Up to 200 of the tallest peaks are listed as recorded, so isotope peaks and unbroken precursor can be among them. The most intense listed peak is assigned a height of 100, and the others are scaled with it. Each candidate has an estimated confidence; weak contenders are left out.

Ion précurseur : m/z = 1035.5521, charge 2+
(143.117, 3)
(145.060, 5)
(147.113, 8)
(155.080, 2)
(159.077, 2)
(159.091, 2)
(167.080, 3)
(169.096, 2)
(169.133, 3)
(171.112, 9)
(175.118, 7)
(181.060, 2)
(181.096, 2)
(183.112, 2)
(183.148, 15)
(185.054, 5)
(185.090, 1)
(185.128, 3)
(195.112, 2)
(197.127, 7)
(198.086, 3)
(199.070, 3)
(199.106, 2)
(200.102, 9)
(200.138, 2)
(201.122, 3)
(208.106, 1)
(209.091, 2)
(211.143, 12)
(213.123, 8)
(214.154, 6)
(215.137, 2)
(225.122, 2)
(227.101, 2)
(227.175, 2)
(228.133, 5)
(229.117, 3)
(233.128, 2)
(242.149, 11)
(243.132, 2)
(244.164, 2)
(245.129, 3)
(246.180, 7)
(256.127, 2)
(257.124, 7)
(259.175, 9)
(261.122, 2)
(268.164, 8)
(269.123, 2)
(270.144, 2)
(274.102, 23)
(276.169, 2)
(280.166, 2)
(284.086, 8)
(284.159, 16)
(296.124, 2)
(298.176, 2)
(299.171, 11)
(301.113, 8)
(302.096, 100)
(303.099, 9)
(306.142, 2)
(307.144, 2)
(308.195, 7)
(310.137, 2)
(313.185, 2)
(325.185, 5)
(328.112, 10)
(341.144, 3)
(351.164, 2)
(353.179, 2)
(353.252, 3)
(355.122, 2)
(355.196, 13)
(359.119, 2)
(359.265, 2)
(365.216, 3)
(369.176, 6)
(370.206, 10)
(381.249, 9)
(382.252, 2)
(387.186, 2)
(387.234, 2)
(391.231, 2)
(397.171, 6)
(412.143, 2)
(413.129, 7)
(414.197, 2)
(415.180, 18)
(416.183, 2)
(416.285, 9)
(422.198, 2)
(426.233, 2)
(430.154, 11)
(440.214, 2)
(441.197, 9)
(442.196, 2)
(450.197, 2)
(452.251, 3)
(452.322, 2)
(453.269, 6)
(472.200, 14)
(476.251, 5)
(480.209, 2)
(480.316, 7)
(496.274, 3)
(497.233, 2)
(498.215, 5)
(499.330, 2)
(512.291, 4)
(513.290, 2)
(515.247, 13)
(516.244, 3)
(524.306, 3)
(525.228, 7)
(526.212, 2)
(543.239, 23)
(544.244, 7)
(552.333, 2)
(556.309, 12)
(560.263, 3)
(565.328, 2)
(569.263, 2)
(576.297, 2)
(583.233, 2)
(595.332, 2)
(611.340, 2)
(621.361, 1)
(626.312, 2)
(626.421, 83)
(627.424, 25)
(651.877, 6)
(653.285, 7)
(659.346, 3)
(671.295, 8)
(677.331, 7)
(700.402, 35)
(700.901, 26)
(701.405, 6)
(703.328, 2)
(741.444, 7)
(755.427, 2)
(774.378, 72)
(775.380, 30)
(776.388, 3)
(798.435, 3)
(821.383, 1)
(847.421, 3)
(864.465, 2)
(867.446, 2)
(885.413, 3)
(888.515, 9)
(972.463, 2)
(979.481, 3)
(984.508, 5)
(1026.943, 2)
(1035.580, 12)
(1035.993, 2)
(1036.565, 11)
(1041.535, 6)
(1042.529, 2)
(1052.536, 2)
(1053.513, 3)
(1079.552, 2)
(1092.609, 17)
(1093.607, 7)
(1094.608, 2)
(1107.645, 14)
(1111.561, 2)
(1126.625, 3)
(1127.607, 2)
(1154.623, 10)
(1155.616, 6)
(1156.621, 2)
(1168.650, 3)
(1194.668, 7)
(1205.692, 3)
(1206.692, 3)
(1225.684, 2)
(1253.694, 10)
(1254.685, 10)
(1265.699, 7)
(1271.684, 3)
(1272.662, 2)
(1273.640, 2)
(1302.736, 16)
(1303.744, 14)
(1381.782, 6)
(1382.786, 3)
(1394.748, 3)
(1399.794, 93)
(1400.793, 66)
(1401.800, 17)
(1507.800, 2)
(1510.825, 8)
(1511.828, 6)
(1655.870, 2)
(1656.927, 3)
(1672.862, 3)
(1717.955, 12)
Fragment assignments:
y1 +K: 147.113
y2 +V: 246.180
y3 +L: 359.265
y4 +G: 416.285
y6 +PL: 626.421
y7 +D: 741.444
y8 +F: 888.515
y10 +GF: 1092.609
y11 +L: 1205.692
y12 +P: 1302.736
y12^2+: 651.877
y13 +P: 1399.794
y13^2+: 700.402
b2 +[Carbamidomethyl]-DE: 302.096
b3 +L: 415.180
b4 +G: 472.200
b5 +A: 543.239
b6 +Q: 671.295
y13-H2O: 1381.782
y14-NH3: 1510.825
y14-H2O^2+: 755.427
b2-H2O: 284.086
b3-H2O: 397.171
b5-H2O: 525.228
b6-H2O: 653.285
a1: 145.060
a2: 274.102
a3: 387.186
a5: 515.247
internal LG-CO: 143.117
internal LG: 171.112
internal PL-CO: 183.148
internal PP: 195.112
internal AQ: 200.102
internal PL: 211.143
internal EL-CO: 215.137
internal EL-H2O: 225.122
internal LGA: 242.149
internal EL: 243.132
internal GAQ: 257.124
internal PLG: 268.164
internal PPL: 308.195
internal PPLG: 365.216
internal LGAQ: 370.206
internal PLGL: 381.249
internal PLGLV: 480.316
internal PLGFFD: 677.331
b2 isotope: 303.099
internal PLGL isotope: 382.252
b3 isotope: 416.183
b5 isotope: 544.244
y6 isotope: 627.424
y13^2+ isotope: 700.901
y13^2+ 2nd isotope: 701.405
y10 isotope: 1093.607
y10 2nd isotope: 1094.608
y11 isotope: 1206.692
y12 isotope: 1303.744
y13-H2O isotope: 1382.786
y13 isotope: 1400.793
y13 2nd isotope: 1401.800
y14-NH3 isotope: 1511.828
Call: [Carbamidomethyl]-DELGAQPPLGFFDPLGLVK
Est. probability: 30%
Alternative assignments: DE[Carbamidomethyl]LGAQPPLGFFDPLGLVK [20%]; D[Carbamidomethyl]ELGAQPPLGFFDPLGLVK [20%]; none of these [30%]
These differ only in where the modification sits.
Measured neutral mass: 2069.090 Da

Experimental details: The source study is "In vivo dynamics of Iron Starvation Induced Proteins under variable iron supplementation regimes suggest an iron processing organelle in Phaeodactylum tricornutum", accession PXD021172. Sample organism: Phaeodactylum tricornutum. Conditions of this sample: material: cells. enzyme=trypsin. The instrument in this experiment was Q Exactive Plus.